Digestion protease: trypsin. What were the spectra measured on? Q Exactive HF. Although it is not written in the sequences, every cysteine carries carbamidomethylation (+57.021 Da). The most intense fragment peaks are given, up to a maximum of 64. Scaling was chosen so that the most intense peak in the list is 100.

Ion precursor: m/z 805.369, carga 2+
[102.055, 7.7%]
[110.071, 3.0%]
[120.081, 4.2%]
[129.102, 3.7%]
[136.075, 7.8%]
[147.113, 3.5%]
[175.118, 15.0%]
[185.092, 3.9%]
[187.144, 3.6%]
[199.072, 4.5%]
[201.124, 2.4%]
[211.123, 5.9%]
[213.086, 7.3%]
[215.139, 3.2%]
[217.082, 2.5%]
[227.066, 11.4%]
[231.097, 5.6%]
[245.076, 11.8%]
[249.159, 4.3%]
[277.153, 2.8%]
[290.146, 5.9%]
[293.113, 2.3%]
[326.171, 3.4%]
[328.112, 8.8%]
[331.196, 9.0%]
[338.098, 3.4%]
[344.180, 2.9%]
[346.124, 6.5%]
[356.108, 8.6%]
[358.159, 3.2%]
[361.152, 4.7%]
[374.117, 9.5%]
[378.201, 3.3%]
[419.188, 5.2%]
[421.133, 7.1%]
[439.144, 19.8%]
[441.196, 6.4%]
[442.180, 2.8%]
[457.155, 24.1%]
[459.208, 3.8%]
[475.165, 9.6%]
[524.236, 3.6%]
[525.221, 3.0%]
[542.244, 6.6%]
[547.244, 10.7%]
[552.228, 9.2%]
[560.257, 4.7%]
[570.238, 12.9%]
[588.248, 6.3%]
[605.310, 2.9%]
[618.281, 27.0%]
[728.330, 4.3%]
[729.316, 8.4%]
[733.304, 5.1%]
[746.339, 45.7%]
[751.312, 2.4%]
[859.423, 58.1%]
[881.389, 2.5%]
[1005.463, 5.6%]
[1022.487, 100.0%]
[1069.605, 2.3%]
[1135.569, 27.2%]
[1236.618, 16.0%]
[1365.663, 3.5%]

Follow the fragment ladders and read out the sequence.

For the precursor at m/z 805.369 in charge state 2+, the neutral mass is 1608.723 Da.

y series, C-terminal end first, starting from the mass of water plus a proton (19.018):
y1 175.118: +156.100 = R
y2 290.146: +115.028 = D
y3 419.188: +129.042 = E
y4 547.244: +128.056 = Q
y5 618.281: +71.037 = A
y6 746.339: +128.058 = Q
y7 859.423: +113.084 = L/I
y8 1022.487: +163.064 = Y
y9 1135.569: +113.082 = L/I
y10 1236.618: +101.049 = T
y11 1365.663: +129.045 = E
MH+ - last y ion: 244.07 = a gap (could be D + E, in either order)

b fragments, read from the N-terminus, starting with one proton (1.007):
b2 245.076: +244.069 = a gap (could be D + E, or M(+15.99) + P, in either order)
b3 374.117: +129.041 = E
b4 475.165: +101.048 = T
b5 588.248: +113.083 = L/I
b6 751.312: +163.064 = Y

So far the sequence reads <gap 244.069>ETLYLQAQEDR, with masses in place of the unread parts. Each L may be isoleucine.

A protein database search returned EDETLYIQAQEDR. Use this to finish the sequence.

ED weighs 244.070, for the gap of 244.069.
Total: 1608.727 Da calculated, 1608.723 Da from the precursor.

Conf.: 99%
Peaks accounted for: 102.055 = a1 | 136.075 = immonium Y | 175.118 = y1 | 187.144 = internal TL-CO | 213.086 = internal ET-H2O | 215.139 = internal TL | 217.082 = a2 | 227.066 = b2-H2O | 231.097 = internal ET | 245.076 = b2 | 249.159 = internal LY-CO | 277.153 = internal LY | 290.146 = y2 | 326.171 = internal ETL-H2O | 344.180 = internal ETL | 346.124 = a3 | 356.108 = b3-H2O | 374.117 = b3 | 378.201 = internal TLY | 419.188 = y3 | 457.155 = b4-H2O | 459.208 = internal DETL | 475.165 = b4 | 547.244 = y4 | 560.257 = a5 | 570.238 = b5-H2O | 588.248 = b5 | 618.281 = y5 | 728.330 = y6-H2O | 729.316 = y6-NH3 | 733.304 = b6-H2O | 746.339 = y6 | 751.312 = b6 | 859.423 = y7 | 1005.463 = y8-NH3 | 1022.487 = y8 | 1135.569 = y9 | 1236.618 = y10 | 1365.663 = y11